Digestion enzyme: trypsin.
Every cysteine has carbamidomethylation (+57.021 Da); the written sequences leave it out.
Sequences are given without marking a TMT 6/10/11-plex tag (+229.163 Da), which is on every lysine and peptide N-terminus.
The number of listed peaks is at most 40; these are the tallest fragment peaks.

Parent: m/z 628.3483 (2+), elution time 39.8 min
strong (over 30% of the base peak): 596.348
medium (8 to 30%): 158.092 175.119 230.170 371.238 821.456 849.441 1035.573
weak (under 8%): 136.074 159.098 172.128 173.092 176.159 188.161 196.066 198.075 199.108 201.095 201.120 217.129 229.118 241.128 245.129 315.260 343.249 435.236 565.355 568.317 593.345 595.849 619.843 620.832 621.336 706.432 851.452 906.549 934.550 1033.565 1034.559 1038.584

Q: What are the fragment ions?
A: 175.119 (y1+ +R) | 435.236 (y3+ +IM[Oxidation]) | 343.249 (b1+ +I) | 593.345 (b3+ +SY) | 706.432 (b4+ +L) | 821.456 (b5+ +D) | 934.550 (b6+ +I) | 158.092 (y1-NH3+) | 371.238 (y3-CH4SO+) | 849.441 (y7-CH4SO+) | 315.260 (a1+) | 565.355 (a3+) | 906.549 (a6+) | 596.348 (parent-CH4SO++) | 619.843 (parent-NH3++) | 136.074 (imm. Y) | 230.170 (intact tag)

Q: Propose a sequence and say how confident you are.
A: ISYLDIM[Oxidation]R
Estimated confidence: very strong
Next best: none

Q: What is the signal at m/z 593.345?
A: The signal at m/z 593.345 is annotated b3+: the first 3 residues (ISY), charge 1+.

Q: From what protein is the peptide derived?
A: 1-deoxy-D-xylulose-5-phosphate reductoisomerase (H2DQ70, Haematococcus lacustris), residues 391 to 398.

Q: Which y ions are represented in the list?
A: y1 and y3.

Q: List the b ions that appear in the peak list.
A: b1, b3, b4, b5 and b6.